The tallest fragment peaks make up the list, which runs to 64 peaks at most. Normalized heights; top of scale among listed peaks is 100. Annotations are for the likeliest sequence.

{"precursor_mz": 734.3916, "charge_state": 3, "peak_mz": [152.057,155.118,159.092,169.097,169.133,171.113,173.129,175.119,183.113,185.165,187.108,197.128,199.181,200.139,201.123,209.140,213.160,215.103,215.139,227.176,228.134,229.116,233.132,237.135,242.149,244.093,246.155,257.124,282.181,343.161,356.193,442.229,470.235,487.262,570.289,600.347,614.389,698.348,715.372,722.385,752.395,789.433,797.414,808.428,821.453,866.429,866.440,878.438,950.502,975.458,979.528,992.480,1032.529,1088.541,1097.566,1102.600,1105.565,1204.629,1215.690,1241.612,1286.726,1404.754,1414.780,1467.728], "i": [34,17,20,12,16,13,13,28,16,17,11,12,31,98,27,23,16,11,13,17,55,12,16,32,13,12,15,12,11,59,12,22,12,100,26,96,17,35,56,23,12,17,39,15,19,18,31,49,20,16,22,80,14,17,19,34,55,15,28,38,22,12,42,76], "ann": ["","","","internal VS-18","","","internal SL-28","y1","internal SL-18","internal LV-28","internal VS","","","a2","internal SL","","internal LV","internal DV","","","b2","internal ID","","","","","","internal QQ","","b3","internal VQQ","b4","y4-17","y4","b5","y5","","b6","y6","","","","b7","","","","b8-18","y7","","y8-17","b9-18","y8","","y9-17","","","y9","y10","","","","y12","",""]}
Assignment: [+57.0215]-GIDVQQVSLVINYDLPTNR (70%)
Observed mass: 2200.153 Da

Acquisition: The sample analysed here came from Mus musculus. Experimental condition: strain: NOD; material: pancreatic islets. Proteolysis was carried out with trypsin. Measurements were performed with timsTOF as the instrument. Fragment peaks have been charge-reduced to 1+ wherever their charge could be determined.